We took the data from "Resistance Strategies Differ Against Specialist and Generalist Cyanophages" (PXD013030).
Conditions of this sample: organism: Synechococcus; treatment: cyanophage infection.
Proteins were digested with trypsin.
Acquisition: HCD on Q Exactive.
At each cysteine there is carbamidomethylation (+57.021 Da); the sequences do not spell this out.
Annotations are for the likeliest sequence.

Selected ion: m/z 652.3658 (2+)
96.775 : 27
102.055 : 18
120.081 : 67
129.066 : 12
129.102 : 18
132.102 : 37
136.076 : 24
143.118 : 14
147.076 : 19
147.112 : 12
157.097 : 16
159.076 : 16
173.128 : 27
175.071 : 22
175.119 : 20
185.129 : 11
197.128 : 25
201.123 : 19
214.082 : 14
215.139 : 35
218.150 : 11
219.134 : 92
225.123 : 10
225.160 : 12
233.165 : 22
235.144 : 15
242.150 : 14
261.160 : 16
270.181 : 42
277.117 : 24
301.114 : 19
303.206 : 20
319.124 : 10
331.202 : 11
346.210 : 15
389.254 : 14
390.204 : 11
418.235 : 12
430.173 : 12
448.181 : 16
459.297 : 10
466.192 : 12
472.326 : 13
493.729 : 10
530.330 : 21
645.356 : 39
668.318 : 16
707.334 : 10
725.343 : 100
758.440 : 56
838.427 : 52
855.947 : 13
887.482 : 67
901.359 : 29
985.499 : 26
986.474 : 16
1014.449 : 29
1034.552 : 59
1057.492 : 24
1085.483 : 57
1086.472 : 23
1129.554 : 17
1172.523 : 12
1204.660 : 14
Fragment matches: 147.112: y(1) +K; 218.150: y(2) +A; 346.210: y(3) +Q; 459.297: y(4) +L; 530.330: y(5) +A; 645.356: y(6) +D; 758.440: y(7) +L; 887.482: y(8) +E; 1034.552: y(9) +F; 1204.660: y(11) +GL; 157.097: b(2) +VG; 270.181: b(3) +L; 201.123: y(2)-NH3; 129.102: a(2); 390.204: int(LFE); 102.055: immonium E; 120.081: immonium F
Shortlist: {"VGLFELDALQAK": "secure, 99%"}
Chemical formula: C60H98N14O18
Calculated monoisotopic mass: 1302.7184 Da
Order not shown by the fragments: none